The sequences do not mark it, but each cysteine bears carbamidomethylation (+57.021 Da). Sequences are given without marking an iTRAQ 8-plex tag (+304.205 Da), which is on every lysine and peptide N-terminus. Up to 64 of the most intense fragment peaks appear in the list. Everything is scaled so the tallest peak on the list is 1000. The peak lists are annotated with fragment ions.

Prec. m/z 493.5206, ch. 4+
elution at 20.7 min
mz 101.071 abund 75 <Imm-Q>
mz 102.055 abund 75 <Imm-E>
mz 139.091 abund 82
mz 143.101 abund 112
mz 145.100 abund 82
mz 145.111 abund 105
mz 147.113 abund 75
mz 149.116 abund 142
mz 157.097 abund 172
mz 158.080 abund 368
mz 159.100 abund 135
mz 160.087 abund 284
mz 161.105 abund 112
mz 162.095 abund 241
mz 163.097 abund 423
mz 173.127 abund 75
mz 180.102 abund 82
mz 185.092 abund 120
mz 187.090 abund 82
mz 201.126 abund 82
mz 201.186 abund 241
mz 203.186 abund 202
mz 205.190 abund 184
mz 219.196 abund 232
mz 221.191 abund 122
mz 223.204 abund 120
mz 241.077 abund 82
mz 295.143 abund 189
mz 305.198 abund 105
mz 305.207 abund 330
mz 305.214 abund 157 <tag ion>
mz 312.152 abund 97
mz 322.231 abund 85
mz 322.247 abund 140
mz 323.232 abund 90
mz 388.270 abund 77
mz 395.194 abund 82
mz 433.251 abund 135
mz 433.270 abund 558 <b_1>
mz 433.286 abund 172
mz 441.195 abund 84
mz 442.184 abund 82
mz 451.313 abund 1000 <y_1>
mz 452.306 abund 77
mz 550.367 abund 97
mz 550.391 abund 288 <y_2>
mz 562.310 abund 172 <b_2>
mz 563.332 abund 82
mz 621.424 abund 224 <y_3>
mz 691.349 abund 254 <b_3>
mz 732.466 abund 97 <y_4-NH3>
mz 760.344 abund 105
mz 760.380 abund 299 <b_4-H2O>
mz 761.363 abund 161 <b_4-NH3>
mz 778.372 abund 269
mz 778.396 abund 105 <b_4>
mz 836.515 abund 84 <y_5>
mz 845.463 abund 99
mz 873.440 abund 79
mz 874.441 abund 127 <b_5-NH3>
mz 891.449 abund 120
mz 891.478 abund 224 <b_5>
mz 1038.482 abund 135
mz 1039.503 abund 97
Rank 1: QEESLM(ox)PSQAVK (very high, 99%)
Molecular formula: C70[13C]14H143N21[15N]2O28S | Calculated mass: 1970.0604 Da | Error: -3.6 ppm | Share of listed intensity explained: 37% | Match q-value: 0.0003 | From protein: EH domain-containing protein 1 (MAP4K2, A0ABI8AQW1) | Position in protein: 413-424 | Protein's organism: Felis catus | Measured neutral mass: 1970.053 Da | Order not fixed by the main ion series: M6-P7, S8-Q9

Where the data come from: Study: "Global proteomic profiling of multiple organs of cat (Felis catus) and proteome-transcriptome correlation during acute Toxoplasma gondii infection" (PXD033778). The analysed material came from Felis catus. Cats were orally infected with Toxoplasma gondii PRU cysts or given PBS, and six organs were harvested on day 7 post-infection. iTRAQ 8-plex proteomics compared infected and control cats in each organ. Recorded for this sample: time: 7 days post-infection. Digestion protease: trypsin. MS/MS acquired on TripleTOF 5600.